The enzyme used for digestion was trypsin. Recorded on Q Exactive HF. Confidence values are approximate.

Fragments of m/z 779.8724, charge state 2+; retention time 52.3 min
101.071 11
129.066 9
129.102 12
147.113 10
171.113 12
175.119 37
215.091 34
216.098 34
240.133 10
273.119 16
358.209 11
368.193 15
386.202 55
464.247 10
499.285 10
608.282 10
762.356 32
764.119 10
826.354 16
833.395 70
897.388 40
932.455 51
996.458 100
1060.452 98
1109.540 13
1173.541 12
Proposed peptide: LGSQIYAM[+15.9949]AGM[+15.9949]QTR
Assignment confidence: 99%
Molecular formula: C64H107N19O22S2
Theoretical neutral mass: 1557.7279 Da
Error: +1.5 ppm
Bonds covered: 7 of 13
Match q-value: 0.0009
Precursor neutral mass: 1557.730 Da
Marked peaks:
175.119 y1
608.282 y5
826.354 y7
897.388 y8
1060.452 y9
1173.541 y10
171.113 b2
386.202 b4
499.285 b5
762.356 y7-CH4SO
833.395 y8-CH4SO
996.458 y9-CH4SO
1109.540 y10-CH4SO
240.133 b3-H2O
368.193 b4-H2O
358.209 a4
129.066 internal-AG
216.098 internal-SQ
273.119 internal-GSQ
101.071 Imm-Q